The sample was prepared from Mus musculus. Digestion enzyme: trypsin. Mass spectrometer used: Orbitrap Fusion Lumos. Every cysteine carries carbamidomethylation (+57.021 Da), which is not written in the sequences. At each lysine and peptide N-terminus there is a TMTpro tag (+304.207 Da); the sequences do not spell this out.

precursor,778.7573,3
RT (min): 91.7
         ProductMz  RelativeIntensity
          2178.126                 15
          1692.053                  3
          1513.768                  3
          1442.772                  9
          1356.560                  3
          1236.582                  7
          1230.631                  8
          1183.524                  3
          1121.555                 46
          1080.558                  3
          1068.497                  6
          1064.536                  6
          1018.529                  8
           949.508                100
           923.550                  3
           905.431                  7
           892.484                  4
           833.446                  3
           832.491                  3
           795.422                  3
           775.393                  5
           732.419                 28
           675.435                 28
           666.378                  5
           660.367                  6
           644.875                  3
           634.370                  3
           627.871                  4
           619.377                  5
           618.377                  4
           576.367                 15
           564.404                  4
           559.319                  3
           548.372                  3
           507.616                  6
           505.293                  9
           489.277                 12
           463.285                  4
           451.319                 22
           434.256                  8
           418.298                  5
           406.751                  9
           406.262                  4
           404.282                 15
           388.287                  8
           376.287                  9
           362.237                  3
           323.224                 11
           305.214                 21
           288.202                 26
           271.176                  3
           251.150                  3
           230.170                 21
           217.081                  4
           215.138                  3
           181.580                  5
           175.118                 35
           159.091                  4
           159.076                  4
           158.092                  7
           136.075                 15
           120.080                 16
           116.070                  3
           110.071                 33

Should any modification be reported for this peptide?
Yes, it carries deamidation on N7.

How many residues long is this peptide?
The peptide has 16 residues.

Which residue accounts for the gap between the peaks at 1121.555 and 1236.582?
The distance between the peaks is 115.027, which fits the residue mass of aspartate (D), 115.027.

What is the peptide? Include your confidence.
VFDKDGN[Deamidated]GFVSAAELR
Conf.: 0.99

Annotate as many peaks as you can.
175.118 = y(1), 288.202 = y(2), 559.319 = y(5), 892.484 = y(8), 949.508 = y(9), 1064.536 = y(10), 1121.555 = y(11), 1236.582 = y(12), 404.282 = b(1), 666.378 = b(3), 1442.772 = b(8), 795.422 = b(9)^2, 158.092 = y(1)-NH3, 271.176 = y(2)-NH3, 376.287 = a(1), 159.076 = int SA, 120.080 = imm. F, 305.214 = tag ion

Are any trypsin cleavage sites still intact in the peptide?
Missed sites: 1, after K4.

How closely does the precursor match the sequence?
With a calculated m/z of 778.7577, the error comes to -0.5 ppm.

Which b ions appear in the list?
b1, b3, b8 and b9.

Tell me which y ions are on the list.
y1, y2, y5, y8, y9, y10, y11 and y12.